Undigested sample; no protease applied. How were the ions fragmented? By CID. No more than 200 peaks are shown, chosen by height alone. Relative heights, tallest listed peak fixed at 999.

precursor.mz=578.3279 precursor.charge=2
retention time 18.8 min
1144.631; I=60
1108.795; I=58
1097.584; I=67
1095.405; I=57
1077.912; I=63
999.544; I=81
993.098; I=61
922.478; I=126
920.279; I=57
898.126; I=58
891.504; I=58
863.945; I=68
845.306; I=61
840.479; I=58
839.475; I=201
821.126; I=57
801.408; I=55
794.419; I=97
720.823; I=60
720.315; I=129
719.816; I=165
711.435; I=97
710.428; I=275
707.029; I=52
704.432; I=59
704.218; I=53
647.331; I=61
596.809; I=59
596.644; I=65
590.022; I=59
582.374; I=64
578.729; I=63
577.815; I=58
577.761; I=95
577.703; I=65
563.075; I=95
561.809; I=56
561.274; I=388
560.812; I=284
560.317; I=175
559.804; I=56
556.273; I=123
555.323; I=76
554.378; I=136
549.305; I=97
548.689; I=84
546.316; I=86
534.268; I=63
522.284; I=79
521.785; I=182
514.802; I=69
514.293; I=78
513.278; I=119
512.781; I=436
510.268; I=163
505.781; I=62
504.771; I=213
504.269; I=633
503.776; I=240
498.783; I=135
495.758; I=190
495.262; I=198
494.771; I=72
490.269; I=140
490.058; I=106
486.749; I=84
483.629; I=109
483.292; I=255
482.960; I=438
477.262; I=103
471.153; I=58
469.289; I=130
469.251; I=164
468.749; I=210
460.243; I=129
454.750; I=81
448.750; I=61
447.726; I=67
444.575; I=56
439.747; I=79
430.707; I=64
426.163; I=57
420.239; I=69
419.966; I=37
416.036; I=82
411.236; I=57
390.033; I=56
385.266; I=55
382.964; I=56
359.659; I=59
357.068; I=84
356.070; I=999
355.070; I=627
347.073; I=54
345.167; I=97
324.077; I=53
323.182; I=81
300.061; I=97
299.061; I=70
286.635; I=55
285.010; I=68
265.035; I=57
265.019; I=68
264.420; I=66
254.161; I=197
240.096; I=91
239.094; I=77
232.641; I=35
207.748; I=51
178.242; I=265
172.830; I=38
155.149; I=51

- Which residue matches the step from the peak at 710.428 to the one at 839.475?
  Gap of 129.047 observed, consistent with residue mass 129.043 for glutamate (E).

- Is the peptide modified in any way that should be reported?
  No, none.

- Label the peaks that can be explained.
  999.544 y9, 254.161 b2 +RP, 469.289 b4 +SK, 582.374 b5 +I, 710.428 b6 +Q, 839.475 b7 +E, 420.239 b7++, 477.262 b8++ +N, 512.781 b9++ +A, 556.273 y5-H2O, 323.182 b3-H2O, 411.236 b7-H2O++, 468.749 b8-NH3++, 503.776 b9-H2O++, 504.269 b9-NH3++, 554.378 a5, 469.251 b8-NH3++ isotope, 504.771 b9-NH3++ isotope, 513.278 b9++ isotope, 711.435 b6 isotope, 840.479 b7 isotope

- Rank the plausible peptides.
  RPSKIQENAL
Assignment confidence: firm

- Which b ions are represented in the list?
  b2, b4, b5, b6, b7, b8 and b9.